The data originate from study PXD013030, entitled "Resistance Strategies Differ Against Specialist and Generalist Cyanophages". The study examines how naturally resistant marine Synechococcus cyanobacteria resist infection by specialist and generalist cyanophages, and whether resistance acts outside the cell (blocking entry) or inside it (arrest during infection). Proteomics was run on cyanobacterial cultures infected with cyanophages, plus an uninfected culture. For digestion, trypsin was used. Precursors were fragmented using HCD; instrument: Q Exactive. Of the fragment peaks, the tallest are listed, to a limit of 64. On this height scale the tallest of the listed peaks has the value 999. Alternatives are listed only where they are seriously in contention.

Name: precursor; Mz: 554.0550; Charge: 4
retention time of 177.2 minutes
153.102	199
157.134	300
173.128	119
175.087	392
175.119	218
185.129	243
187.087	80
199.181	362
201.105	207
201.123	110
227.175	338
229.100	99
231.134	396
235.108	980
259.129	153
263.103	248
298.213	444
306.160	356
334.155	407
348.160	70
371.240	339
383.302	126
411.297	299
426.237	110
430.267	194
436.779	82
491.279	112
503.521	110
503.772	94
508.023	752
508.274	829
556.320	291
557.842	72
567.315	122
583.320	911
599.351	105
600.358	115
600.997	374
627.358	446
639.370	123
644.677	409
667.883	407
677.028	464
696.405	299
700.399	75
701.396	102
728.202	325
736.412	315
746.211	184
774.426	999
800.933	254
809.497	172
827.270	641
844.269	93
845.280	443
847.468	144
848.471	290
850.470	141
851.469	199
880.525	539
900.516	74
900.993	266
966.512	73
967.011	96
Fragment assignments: 157.134 a2, 175.119 y1, 185.129 b2, 436.779 y7^2+, 491.279 y12^3+, 508.023 y17^4+, 508.274 y17^4+ M+1, 557.842 y9^2+, 567.315 y14^3+, 600.997 y15^3+, 639.370 y10^2+, 644.677 y16^3+, 667.883 y11^2+, 677.028 y17^3+, 736.412 y12^2+, 800.933 y13^2+, 850.470 y14^2+, 900.993 y15^2+, 966.512 y16^2+, 967.011 y16^2+ M+1
Hits:
#1 LAPMTVEHGYLEFARPILR: 0.99
Chemical formula: C102H161N27O26S; Monoisotopic mass: 2212.1827 Da; Precursor error: +3.7 ppm; Share of listed intensity explained: 31%; Backbone bonds with an ion: 11 of 18; Residues the ladder does not order: L1-A2, L11-E12, F13-L18
Likely also present: LLALLPDPVR/2 at m/z 553.85, with 227.175 b2, 298.213 b3, 371.240 y3, 411.297 b4, 583.320 y5, 696.405 y6, 880.525 y8